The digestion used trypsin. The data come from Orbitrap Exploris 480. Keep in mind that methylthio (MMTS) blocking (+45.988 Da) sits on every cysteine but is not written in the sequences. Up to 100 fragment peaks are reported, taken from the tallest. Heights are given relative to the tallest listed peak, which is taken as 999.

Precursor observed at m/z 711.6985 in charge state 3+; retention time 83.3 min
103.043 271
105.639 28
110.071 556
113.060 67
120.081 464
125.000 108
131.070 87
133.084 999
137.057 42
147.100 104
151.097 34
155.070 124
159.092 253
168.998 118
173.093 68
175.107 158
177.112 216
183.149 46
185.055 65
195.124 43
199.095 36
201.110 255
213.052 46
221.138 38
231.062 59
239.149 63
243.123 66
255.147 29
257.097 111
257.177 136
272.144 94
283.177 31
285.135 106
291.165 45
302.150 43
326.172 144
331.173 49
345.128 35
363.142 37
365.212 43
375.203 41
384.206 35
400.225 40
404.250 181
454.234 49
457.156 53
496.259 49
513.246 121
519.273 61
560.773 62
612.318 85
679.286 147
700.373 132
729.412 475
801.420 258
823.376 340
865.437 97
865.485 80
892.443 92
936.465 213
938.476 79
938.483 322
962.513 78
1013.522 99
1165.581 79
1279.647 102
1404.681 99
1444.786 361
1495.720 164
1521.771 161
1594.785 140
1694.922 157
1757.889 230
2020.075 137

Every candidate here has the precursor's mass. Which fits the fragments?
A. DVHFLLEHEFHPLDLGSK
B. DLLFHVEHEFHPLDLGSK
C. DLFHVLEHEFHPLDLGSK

C. The matched b and y ions number 13 for A, 11 for B and 15 for C.

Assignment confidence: 99%
What each peak is: 110.071 imm. H | 120.081 imm. F | 291.165 y3 | 326.172 int PLD | 365.212 y7++ | 384.206 int FHV | 404.250 y4 | 496.259 b8++ | 513.246 b4 | 519.273 y5 | 560.773 b9++ | 612.318 b5 | 729.412 y7 | 865.437 b14++ | 1013.522 y9 | 1279.647 y11 | 1404.681 b11 | 1521.771 y13 | 1757.889 y15